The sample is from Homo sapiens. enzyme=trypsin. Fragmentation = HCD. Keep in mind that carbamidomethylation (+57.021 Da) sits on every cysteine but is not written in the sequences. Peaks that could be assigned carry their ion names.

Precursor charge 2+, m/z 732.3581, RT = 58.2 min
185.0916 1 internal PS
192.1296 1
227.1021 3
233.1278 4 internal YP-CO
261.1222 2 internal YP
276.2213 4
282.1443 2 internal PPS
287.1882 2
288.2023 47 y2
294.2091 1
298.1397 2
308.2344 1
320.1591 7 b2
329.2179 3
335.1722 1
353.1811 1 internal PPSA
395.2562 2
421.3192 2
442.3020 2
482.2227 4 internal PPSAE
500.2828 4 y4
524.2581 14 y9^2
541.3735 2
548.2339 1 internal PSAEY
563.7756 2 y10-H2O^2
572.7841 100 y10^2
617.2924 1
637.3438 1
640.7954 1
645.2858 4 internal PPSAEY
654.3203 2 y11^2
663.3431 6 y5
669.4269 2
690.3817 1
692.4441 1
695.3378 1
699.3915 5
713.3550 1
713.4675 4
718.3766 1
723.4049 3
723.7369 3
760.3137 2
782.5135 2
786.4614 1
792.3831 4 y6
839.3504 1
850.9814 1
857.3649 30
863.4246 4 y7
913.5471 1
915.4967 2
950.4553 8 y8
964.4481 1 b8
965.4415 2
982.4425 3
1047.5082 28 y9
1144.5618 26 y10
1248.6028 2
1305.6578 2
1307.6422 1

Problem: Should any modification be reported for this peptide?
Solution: Yes, as follows: carbamylation on the N-terminus.

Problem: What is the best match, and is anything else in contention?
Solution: [+43.0058]-LYPPSAEYPDLR (99%)